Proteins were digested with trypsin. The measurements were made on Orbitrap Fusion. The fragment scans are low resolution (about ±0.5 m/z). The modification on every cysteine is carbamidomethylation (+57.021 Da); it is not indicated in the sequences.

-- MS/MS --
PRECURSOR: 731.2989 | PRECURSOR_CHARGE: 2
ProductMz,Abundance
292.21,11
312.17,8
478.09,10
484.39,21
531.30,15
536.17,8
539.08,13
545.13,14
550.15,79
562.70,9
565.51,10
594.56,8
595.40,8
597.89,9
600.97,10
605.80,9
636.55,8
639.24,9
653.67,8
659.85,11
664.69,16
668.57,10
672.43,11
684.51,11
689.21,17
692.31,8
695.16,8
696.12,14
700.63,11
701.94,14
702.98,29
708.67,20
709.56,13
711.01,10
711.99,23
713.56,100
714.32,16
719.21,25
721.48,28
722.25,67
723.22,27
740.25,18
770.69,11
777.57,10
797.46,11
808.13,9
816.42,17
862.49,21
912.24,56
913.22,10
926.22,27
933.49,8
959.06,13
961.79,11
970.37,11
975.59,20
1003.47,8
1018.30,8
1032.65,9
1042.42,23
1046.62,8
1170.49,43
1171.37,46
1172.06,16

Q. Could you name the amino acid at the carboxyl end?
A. Residue: arginine (R).

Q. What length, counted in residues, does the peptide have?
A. The peptide has 12 residues.

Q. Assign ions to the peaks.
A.
* 550.15 = y4
* 912.24 = b8
* 1170.49 = y10
* 926.22 = y8
* 740.25 = b6
* 913.22 = b8 13C
* 536.17 = b4

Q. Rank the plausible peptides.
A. YQEDGFGDPYDR (confident)